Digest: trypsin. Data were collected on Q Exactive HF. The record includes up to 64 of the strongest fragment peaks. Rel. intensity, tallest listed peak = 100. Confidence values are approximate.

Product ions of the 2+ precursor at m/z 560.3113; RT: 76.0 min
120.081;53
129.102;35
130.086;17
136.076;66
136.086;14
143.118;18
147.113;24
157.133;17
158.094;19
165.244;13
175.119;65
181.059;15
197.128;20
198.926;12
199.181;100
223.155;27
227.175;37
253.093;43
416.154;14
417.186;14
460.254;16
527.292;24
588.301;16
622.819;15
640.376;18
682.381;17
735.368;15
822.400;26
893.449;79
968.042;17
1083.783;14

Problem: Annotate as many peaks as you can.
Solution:
y(1) +R	175.12
y(4) +IGD	460.25
y(5) +Q	588.30
y(6) +F	735.37
y(7) +S	822.40
y(8) +A	893.45
b(2) +LL	227.18
y(1)-NH3	158.09
a(2)	199.18
immonium F	120.08

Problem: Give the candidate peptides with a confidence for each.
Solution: LLASFQIGDR (99%)

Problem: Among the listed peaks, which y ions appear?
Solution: y1, y4, y5, y6, y7 and y8.

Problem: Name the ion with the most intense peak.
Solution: m/z 199.181 represents a(2), namely the first 2 residues (LL), charge 1+, minus CO.

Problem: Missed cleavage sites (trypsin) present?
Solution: Zero.